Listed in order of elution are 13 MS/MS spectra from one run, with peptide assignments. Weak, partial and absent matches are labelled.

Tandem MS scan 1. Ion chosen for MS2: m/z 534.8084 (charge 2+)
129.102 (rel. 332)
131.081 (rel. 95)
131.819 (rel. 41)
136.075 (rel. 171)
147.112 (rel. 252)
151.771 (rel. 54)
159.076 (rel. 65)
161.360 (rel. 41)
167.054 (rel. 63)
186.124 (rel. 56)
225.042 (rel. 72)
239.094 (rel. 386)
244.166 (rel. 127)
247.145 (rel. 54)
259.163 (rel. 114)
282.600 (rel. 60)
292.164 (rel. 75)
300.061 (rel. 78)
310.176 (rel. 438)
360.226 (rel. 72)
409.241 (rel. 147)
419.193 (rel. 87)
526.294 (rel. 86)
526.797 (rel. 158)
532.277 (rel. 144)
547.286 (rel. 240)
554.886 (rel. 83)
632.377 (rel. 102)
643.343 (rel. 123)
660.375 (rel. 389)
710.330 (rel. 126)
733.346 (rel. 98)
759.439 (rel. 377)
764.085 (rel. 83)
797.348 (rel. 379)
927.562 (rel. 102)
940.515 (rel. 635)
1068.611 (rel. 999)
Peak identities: 147.112 is y1+ +K | 310.176 is y2+ +Y | 409.241 is y3+ +V | 940.515 is y8+ | 186.124 is b2+ +KG | 547.286 is b5+ +DFV | 660.375 is b6+ +I | 759.439 is b7+ +V | 129.102 is y1-H2O+ | 292.164 is y2-H2O+ | 643.343 is b6-NH3+ | 632.377 is a6+ | 526.294 is parent-NH3++ | 1068.611 is parent+ | 247.145 is internal-FV | 360.226 is internal-FVI | 419.193 is internal-GDFV | 136.075 is imm Y
Proposed peptide: KGDFVIVYK
Estimated confidence: very strong
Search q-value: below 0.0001

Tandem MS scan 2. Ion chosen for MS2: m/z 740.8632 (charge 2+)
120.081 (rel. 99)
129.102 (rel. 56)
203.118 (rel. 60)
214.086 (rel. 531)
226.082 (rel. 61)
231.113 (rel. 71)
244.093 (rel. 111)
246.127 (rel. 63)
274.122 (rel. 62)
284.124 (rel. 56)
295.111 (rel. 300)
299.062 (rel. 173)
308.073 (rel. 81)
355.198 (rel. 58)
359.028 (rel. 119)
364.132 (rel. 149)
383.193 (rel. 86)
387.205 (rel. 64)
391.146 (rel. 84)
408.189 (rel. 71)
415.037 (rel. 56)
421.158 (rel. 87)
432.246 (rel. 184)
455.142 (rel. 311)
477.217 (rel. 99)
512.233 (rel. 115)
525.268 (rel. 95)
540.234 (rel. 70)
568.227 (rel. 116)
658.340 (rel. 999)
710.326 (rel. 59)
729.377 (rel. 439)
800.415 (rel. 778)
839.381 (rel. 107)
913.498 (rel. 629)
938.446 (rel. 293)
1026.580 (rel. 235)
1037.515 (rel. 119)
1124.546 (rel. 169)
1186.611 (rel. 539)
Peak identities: 432.246 is y4+ | 658.340 is y6+ +PE | 729.377 is y7+ +A | 800.415 is y8+ +A | 913.498 is y9+ +I | 1026.580 is y10+ +L | 1186.611 is y11+ +C[Carbamidomethyl] | 295.111 is b2+ +FM[Oxidation] | 455.142 is b3+ +C[Carbamidomethyl] | 568.227 is b4+ +L | 129.102 is y1-H2O+ | 231.113 is b2-CH4SO+ | 391.146 is b3-CH4SO+ | 540.234 is a4+ | 246.127 is internal-C[Carbamidomethyl]L-CO | 274.122 is internal-C[Carbamidomethyl]L | 284.124 is internal-PEG | 308.073 is internal-M[Oxidation]C[Carbamidomethyl] | 383.193 is internal-PEGV | 387.205 is internal-C[Carbamidomethyl]LI | 421.158 is internal-M[Oxidation]C[Carbamidomethyl]L | 512.233 is internal-PEGVE | 120.081 is imm F
Proposed peptide: FM[Oxidation]C[Carbamidomethyl]LIAAPEGVEK
Estimated confidence: very strong
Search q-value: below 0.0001

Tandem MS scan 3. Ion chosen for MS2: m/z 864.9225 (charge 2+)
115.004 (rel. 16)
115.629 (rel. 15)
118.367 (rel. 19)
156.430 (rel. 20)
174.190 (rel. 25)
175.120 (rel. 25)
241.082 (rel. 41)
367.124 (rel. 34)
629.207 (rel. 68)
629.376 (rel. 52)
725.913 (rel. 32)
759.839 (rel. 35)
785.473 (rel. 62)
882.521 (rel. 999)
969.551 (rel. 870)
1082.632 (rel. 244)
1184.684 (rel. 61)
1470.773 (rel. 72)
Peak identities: 175.120 is y1+ +R | 629.376 is y5+ | 785.473 is y7+ +GV | 882.521 is y8+ +P | 969.551 is y9+ +S | 1082.632 is y10+ +L | 1470.773 is y14+ | 241.082 is b2-H2O+ | 629.207 is b6-H2O+
Proposed peptide: EEGDDTLSPGVNQLVR
Estimated confidence: strong
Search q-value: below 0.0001

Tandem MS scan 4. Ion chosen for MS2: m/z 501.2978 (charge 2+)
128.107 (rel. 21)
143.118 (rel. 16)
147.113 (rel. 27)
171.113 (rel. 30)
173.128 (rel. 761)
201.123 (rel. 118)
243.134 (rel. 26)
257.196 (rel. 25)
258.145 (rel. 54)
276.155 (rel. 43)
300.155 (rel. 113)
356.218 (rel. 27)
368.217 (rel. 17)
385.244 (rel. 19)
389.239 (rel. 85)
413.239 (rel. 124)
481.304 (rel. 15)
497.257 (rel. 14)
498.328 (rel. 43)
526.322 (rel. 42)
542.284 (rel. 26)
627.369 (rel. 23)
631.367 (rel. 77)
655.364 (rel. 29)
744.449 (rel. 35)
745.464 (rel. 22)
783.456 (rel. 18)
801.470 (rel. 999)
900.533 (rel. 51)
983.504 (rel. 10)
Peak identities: 147.113 is y1+ +K | 276.155 is y2+ +E | 389.239 is y3+ +L | 631.367 is y5+ +EL | 744.449 is y6+ +L | 801.470 is y7+ +G | 900.533 is y8+ +V | 201.123 is b2+ +TV | 258.145 is b3+ +G | 783.456 is y7-H2O+ | 173.128 is a2+ | 143.118 is internal-GL-CO | 171.113 is internal-GL | 243.134 is internal-LE | 300.155 is internal-GLE | 356.218 is internal-LEL | 413.239 is internal-GLEL
Proposed peptide: TVGLELLEK
Estimated confidence: very strong
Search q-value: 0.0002

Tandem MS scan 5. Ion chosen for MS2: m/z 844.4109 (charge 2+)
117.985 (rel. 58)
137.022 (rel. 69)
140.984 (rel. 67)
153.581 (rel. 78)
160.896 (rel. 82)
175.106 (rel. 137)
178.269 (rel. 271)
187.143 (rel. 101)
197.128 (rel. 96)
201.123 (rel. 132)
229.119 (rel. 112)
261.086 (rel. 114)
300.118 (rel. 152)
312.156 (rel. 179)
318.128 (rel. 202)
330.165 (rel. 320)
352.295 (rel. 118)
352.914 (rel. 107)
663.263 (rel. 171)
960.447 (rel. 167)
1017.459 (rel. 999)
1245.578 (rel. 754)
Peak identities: 960.447 is y8+ | 1017.459 is y9+ +G | 1245.578 is y11+ +DI | 229.119 is b2+ +DL | 330.165 is b3+ +T | 312.156 is b3-H2O+ | 201.123 is a2+
Proposed peptide: DLTLDIGAQNEDEVR
Estimated confidence: strong
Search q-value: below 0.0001

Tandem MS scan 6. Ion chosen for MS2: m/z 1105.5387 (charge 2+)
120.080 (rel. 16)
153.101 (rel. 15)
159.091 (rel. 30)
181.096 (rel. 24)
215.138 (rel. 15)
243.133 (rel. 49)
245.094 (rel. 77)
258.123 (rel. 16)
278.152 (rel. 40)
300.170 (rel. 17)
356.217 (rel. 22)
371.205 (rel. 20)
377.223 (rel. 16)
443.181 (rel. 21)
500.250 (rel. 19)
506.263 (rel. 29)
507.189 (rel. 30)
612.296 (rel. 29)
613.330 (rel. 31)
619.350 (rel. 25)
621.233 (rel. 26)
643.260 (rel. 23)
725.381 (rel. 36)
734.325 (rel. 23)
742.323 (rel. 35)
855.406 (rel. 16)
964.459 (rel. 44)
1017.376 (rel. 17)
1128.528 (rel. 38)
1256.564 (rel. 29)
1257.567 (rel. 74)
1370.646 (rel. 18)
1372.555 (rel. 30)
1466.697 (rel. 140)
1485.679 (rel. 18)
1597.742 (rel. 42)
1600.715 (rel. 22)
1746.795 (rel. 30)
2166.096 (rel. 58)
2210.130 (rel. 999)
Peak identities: 612.296 is y5+ | 725.381 is y6+ +I | 1466.697 is y13+ | 1597.742 is y14+ +M | 243.133 is b2+ +LE | 356.217 is b3+ +L | 613.330 is b5+ +WA | 1485.679 is b13+ | 215.138 is a2+ | 159.091 is imm W
Proposed peptide: LELWAMPTEDEAVISTYNK
Estimated confidence: strong
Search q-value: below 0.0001
Probable second peptide in the scan: AFPM[Oxidation]FDNIEYTEDIEVMK/2 at m/z 1104.50, with 278.152 is y2+ | 377.223 is y3+ | 506.263 is y4+ | 619.350 is y5+ | 964.459 is y8+ | 1256.564 is y10+

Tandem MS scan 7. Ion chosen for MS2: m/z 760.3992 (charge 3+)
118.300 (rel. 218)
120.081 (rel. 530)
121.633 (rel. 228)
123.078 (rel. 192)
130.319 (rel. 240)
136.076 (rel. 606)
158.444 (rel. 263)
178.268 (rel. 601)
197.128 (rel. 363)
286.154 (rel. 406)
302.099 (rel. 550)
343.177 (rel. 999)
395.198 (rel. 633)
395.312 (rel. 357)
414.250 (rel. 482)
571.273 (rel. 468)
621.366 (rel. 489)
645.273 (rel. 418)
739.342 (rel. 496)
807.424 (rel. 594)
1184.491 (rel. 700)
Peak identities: 395.198 is y3+ +M[Oxidation]TK | 621.366 is y5+ +II | 807.424 is y7+ +GE | 286.154 is b2+ +VW | 343.177 is b3+ +G | 197.128 is internal-VP | 120.081 is imm F | 136.076 is imm Y
Proposed peptide: VWGVPLPVFYAENGEIIM[Oxidation]TK
Estimated confidence: strong
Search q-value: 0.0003

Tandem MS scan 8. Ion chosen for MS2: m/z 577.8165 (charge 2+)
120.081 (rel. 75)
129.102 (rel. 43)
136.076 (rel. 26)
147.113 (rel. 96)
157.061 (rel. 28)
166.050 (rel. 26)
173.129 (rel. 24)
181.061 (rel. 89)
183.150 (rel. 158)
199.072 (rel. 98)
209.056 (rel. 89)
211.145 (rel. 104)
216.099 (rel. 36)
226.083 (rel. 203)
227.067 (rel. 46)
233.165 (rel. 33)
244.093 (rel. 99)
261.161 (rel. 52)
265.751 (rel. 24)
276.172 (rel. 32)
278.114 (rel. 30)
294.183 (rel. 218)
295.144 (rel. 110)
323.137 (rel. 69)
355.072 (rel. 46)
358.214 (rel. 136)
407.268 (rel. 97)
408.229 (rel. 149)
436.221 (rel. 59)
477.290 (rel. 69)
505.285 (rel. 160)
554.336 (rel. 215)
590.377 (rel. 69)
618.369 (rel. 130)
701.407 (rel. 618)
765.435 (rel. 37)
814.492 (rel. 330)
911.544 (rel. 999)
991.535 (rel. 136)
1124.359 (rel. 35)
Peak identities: 147.113 is y1+ +K | 294.183 is y2+ +F | 407.268 is y3+ +L | 554.336 is y4+ +F | 701.407 is y5+ +F | 814.492 is y6+ +L | 911.544 is y7+ +P | 244.093 is b2+ +EN | 129.102 is y1-H2O+ | 276.172 is y2-H2O+ | 226.083 is b2-H2O+ | 227.067 is b2-NH3+ | 323.137 is b3-H2O+ | 436.221 is b4-H2O+ | 216.099 is a2+ | 183.150 is internal-PL-CO | 211.145 is internal-PL | 233.165 is internal-LF-CO | 261.161 is internal-LF | 295.144 is internal-FF | 358.214 is internal-PLF | 408.229 is internal-LFF | 505.285 is internal-PLFF | 618.369 is internal-PLFFL | 765.435 is internal-PLFFLF | 120.081 is imm F
Proposed peptide: ENPLFFLFK
Estimated confidence: very strong
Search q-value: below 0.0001

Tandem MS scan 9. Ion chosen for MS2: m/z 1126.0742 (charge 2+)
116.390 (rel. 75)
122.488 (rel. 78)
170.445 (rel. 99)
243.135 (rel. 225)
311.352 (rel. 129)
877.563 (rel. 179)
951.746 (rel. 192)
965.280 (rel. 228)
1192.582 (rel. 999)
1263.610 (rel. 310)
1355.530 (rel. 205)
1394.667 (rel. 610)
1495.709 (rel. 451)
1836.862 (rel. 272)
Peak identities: 1192.582 is y10+ | 1263.610 is y11+ +A | 1394.667 is y12+ +M | 1495.709 is y13+ +T | 243.135 is b2+ +IE
Proposed peptide: IEIVGLMTMAPLTDDEAYIR
Estimated confidence: strong
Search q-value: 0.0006

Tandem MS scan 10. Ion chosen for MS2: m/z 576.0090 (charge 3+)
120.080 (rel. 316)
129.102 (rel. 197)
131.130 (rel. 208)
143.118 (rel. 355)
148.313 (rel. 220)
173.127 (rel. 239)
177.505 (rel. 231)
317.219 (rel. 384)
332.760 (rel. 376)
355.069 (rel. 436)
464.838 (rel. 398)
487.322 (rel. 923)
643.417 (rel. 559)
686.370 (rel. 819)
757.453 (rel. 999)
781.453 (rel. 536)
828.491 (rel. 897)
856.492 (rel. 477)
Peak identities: 317.219 is y3+ +LGK | 487.322 is y5+ +GL | 643.417 is y7+ +GV | 757.453 is y8+ +N | 828.491 is y9+ +A | 686.370 is b7+ | 129.102 is y1-H2O+ | 143.118 is a2+
Proposed peptide: LGTSIVDIVANGVGLLGK
Estimated confidence: strong
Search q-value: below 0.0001

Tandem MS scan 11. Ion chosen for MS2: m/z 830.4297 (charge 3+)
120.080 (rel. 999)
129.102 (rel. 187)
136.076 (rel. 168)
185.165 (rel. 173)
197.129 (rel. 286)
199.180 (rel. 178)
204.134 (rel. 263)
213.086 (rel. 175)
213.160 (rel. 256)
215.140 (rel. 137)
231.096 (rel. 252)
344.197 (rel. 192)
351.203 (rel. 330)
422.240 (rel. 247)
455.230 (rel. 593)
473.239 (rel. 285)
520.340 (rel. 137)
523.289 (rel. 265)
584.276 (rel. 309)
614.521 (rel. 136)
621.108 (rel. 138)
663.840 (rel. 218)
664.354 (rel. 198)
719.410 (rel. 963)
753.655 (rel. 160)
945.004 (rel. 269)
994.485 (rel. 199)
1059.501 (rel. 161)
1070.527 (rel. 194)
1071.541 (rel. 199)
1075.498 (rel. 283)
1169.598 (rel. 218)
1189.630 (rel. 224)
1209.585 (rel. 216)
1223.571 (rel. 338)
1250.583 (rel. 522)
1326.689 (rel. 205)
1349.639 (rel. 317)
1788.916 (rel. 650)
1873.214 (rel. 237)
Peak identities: 204.134 is y2+ +GK | 351.203 is y3+ +F | 422.240 is y4+ +A | 523.289 is y5+ +T | 719.410 is y7+ +PV | 1189.630 is y11+ | 1326.689 is y12+ +H | 663.840 is y12++ | 1788.916 is y16+ | 473.239 is b4+ | 129.102 is y1-H2O+ | 455.230 is b4-H2O+ | 584.276 is b5-H2O+ | 344.197 is a3+ | 197.129 is internal-VP | 213.086 is internal-TE-H2O | 215.140 is internal-IT | 231.096 is internal-TE | 120.080 is imm F
Proposed peptide: [Gln->pyro-Glu]-QFITEVTTFLHQENVPVTAFGK
Estimated confidence: strong
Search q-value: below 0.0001

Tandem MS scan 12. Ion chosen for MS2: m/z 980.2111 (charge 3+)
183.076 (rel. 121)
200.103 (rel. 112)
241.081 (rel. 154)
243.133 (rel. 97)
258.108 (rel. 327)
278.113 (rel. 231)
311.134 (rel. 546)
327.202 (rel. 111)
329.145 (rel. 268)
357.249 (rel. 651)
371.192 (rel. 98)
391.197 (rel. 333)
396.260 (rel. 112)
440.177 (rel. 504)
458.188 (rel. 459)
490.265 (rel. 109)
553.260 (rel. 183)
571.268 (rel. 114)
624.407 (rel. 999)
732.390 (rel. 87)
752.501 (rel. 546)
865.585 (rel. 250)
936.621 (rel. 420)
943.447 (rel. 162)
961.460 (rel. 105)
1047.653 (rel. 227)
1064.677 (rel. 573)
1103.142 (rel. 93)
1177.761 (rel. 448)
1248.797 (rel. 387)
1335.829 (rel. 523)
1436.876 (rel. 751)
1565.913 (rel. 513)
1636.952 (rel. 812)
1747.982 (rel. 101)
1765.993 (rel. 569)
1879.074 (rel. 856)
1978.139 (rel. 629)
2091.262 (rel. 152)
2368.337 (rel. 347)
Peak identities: 357.249 is y3+ +PLK | 624.407 is y6+ +PGI | 752.501 is y7+ +K | 865.585 is y8+ +I | 936.621 is y9+ +A | 1064.677 is y10+ +Q | 1177.761 is y11+ +I | 1248.797 is y12+ +A | 1335.829 is y13+ +S | 1436.876 is y14+ +T | 1565.913 is y15+ +E | 1636.952 is y16+ +A | 1765.993 is y17+ +E | 1879.074 is y18+ +L | 1978.139 is y19+ +V | 2091.262 is y20+ +I | 1103.142 is y21++ +N | 2368.337 is y22+ +Y | 329.145 is b3+ +EAQ | 458.188 is b4+ +E | 571.268 is b5+ +I | 961.460 is b8+ +YNI | 1047.653 is y10-NH3+ | 1747.982 is y17-H2O+ | 183.076 is b2-H2O+ | 311.134 is b3-H2O+ | 440.177 is b4-H2O+ | 553.260 is b5-H2O+ | 943.447 is b8-H2O+ | 200.103 is internal-AQ | 243.133 is internal-EI | 258.108 is internal-QE | 278.113 is internal-YN | 327.202 is internal-NIV | 371.192 is internal-QEI | 391.197 is internal-IYN | 396.260 is internal-IKPG | 490.265 is internal-YNIV
Proposed peptide: EAQEIYNIVLEAETSAIQAIKPGIPLK
Estimated confidence: very strong
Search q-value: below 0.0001

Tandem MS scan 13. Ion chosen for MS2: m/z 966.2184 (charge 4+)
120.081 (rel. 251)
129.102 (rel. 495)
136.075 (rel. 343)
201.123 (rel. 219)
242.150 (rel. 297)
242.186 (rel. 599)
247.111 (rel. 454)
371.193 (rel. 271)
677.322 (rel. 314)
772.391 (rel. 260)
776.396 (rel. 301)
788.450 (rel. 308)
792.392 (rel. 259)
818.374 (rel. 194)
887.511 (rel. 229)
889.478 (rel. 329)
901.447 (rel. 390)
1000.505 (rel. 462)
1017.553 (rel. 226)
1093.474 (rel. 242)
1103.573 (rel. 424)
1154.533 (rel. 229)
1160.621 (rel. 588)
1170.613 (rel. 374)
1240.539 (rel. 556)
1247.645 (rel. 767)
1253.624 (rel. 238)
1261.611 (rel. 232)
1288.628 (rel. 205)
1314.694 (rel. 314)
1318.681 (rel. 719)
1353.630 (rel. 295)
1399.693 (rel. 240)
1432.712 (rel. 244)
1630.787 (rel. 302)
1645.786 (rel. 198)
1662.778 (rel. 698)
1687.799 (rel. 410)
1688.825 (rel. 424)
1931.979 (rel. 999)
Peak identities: 677.322 is y5+ | 776.396 is y6+ +V | 889.478 is y7+ +L | 1017.553 is y8+ +Q | 1261.611 is y10+ +DE | 1687.799 is y14+ | 1000.505 is y8-NH3+ | 120.081 is imm F
Proposed peptide: FEM[Oxidation]VQILDENGNVVNEDLVPDLTDEQLVELMER
Estimated confidence: weak

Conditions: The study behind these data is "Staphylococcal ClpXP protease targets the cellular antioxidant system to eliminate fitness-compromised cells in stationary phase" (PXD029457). Source organism: Staphylococcus aureus. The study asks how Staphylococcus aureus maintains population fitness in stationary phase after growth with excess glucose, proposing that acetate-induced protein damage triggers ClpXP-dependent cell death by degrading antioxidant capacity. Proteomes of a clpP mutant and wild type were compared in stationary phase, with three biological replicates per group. 100 µg protein reduced (DTT), alkylated (iodoacetamide), trypsin digested, C18 cleaned; 500 ng on 50 cm PepMap C18 nanoLC, 155 min gradient; Orbitrap Fusion Lumos DDA, HCD, MS1 120k, MS2 30k. For digestion, trypsin was used. The experiment used Orbitrap Fusion Lumos as its mass spectrometer.